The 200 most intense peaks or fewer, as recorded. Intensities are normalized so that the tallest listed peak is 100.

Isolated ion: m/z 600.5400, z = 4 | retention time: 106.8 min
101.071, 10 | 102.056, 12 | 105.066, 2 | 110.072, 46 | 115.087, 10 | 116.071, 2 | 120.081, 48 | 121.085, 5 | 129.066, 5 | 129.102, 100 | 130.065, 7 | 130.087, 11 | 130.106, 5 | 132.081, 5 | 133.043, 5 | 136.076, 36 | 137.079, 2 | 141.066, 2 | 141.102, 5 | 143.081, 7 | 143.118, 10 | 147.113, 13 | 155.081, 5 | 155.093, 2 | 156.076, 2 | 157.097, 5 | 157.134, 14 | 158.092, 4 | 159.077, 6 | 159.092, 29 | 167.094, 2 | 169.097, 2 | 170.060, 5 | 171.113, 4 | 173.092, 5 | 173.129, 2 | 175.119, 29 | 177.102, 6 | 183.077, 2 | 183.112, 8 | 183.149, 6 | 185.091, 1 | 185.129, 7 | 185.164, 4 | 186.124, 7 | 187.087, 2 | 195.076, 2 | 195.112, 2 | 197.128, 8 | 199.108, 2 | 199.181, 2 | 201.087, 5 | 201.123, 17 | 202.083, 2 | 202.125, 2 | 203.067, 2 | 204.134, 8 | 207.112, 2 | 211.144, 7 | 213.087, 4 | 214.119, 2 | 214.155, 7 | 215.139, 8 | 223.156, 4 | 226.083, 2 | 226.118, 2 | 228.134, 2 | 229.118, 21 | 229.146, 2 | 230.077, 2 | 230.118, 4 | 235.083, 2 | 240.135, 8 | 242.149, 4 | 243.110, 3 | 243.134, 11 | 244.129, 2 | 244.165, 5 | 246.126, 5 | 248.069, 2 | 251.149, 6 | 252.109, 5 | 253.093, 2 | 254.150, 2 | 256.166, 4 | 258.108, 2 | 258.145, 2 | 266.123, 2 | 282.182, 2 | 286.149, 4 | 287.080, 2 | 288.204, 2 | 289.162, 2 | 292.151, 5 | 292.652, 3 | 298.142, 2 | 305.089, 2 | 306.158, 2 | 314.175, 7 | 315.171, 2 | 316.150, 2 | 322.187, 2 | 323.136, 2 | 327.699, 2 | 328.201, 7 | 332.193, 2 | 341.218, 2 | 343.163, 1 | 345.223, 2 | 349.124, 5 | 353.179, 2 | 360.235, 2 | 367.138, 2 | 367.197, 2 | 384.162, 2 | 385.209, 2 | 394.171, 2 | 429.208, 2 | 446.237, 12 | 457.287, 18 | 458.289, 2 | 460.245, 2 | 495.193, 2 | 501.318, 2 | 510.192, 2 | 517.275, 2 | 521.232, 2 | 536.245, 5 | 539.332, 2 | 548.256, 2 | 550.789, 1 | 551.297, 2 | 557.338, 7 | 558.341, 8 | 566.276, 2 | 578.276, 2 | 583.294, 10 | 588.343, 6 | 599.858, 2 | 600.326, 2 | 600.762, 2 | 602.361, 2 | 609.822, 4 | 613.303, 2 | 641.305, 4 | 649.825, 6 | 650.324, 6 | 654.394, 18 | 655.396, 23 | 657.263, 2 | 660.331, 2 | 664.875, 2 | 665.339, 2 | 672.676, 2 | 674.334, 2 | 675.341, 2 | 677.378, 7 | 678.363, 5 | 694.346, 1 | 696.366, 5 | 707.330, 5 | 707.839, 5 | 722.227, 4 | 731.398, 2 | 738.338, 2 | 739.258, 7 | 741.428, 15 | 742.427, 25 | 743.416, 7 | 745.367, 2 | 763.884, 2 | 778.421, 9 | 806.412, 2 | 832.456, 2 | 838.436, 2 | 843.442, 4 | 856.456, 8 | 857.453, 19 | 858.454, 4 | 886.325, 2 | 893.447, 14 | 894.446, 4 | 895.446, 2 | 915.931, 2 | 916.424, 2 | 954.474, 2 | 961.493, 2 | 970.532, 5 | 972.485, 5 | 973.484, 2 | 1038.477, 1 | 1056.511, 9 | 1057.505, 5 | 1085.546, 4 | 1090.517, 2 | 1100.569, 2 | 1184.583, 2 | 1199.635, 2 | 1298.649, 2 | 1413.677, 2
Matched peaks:
- y(1)-18, 129.102
- imm(F), 120.081
- imm(H), 110.072
- imm(W), 159.092
- y(1), 147.113
- imm(E), 102.056
- y(4), 446.237
- y(1)-17, 130.087
- imm(Q), 101.071
- y(5), 583.294
- y(2), 204.134
- b(6), 739.258
- y(2)-18, 186.124
- imm(F)+i, 121.085
- b(3)-18, 349.124
- y(8), 972.485
- y(1)-18+i, 130.106
- y(5)^2, 292.151
- y(6), 696.366
- y(7), 843.442
- b(6)-17, 722.227
- y(17)^2, 1085.546
- y(5)^2+i, 292.652
- y(4)-17, 429.208
- b(7), 886.325
- y(8)+i, 973.484
- y(3), 332.193
- y(9), 1100.569
- internal DHQE, 510.192
- b(2), 230.077
- b(4), 495.193
- y(8)-18, 954.474
- y(3)-17, 315.171
- y(5)-17, 566.276
- b(3), 367.138
- a(2), 202.083
- y(10), 1199.635
- y(9)^2, 550.789
Top candidate: NDHQEDFWKVKEFLHNQGK
Estimated probability: 0.90
Calculated mass: 2398.1454 Da; Explained intensity: 33%; Backbone bonds with an ion: 15 of 18; Protein match: Aminopeptidase B (RNPEP, Q9H4A4); Protein positions: 582-600; Organism: Homo sapiens; Neutral mass: 2398.131 Da

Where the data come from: The sample derives from Homo sapiens. Experimental condition: material: peripheral blood mononuclear cells; treatment: untreated control; extract: cytoplasmic proteins; method: LC-MS/MS, Q Exactive. Digest: trypsin. MS/MS fragmentation: HCD.